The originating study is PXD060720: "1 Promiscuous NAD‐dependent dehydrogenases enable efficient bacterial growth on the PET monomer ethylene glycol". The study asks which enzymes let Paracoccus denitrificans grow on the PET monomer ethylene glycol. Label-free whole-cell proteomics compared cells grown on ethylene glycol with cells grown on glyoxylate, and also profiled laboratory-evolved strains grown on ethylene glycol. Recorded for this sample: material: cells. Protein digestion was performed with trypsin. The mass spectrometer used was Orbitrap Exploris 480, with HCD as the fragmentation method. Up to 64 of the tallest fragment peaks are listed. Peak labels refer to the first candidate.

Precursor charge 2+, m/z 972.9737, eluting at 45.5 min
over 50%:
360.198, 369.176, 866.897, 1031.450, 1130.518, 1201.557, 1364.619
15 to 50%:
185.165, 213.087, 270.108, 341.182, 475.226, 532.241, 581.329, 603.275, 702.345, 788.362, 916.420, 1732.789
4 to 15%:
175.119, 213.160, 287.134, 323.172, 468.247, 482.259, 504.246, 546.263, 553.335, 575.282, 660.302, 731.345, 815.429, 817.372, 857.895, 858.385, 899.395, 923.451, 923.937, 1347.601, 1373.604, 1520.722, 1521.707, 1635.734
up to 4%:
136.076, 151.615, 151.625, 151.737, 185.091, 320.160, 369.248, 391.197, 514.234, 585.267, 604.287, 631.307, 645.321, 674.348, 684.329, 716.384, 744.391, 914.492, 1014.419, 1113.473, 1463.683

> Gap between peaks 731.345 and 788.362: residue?
Observed difference: 57.017. Matching residue: glycine (G). Residue mass: 57.021.

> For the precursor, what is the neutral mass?
With 1.00728 as the proton mass, (m/z − 1.00728) × 2 = 1943.933 Da.

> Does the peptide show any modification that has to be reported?
Yes, it has deamidation on N16.

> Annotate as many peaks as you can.
- 175.119: y1
- 360.198: y3
- 475.226: y4
- 546.263: y5
- 660.302: y6
- 731.345: y7
- 788.362: y8
- 916.420: y9
- 1031.450: y10
- 1130.518: y11
- 1201.557: y12
- 1364.619: y13
- 1463.683: y14
- 1635.734: y16
- 1732.789: y17
- 866.897: y17++
- 213.160: b2
- 482.259: b5
- 581.329: b6
- 744.391: b7
- 815.429: b8
- 914.492: b9
- 899.395: y9-NH3
- 1014.419: y10-NH3
- 1347.601: y13-NH3
- 857.895: y17-H2O++
- 858.385: y17-NH3++
- 185.165: a2
- 553.335: a6
- 185.091: PD-CO internal
- 213.087: PD internal
- 270.108: PDG internal
- 320.160: GVY internal
- 369.176: PDGV internal
- 391.197: GVYA internal
- 532.241: PDGVY internal
- 603.275: PDGVYA internal
- 136.076: imm Y

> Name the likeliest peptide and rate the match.
VLPDGVYAVDQGANAN(deam)GQR
Estimated confidence: firm, 99%